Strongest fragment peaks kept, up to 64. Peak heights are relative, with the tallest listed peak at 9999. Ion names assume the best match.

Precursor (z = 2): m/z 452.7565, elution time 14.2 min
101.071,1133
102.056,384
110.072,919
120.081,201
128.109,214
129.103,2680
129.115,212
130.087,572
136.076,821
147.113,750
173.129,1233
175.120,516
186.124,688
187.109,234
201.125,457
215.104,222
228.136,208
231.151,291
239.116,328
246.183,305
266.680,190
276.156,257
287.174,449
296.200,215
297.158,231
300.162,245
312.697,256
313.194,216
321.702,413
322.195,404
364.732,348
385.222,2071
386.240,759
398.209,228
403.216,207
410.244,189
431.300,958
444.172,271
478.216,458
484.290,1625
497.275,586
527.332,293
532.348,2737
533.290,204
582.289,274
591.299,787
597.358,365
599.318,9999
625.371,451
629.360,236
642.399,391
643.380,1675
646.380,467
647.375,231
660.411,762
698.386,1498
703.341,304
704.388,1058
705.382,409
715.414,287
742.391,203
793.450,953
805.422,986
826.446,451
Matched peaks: 147.113 [y1 +K] | 478.216 [y4 +SED] | 591.299 [y5 +L] | 704.388 [y6 +L] | 805.422 [y7 +T] | 403.216 [y7++] | 201.125 [b2 +VT] | 129.103 [y1-H2O] | 130.087 [y1-NH3] | 296.200 [b3-H2O] | 173.129 [a2] | 102.056 [imm E]
Candidates:
* VTLLSEDK - 90%
Modifications: none; Theoretical neutral mass: 903.4913 Da; Precursor mass error: +7.9 ppm; Intensity explained: 20%; Precursor neutral mass: 903.498 Da
Likely also present: RIDVDVQTGKVK [z=3] - 246.183 [y2] | 385.222 [b3] | 431.300 [y4] | 484.290 [b4] | 532.348 [y5] | 599.318 [b5] | 698.386 [b6] | 826.446 [b7]

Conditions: This one is from Acididesulfobacillus acetoxydans. The sample: strain: DSM 29876; material: cells; medium: anoxic basal medium with glycerol and yeast extract; time: mid-exponential phase; treatment: nitrate as electron acceptor (20 mM nitrate). The digestion used trypsin. Measured on Orbitrap Exploris 480 (HCD).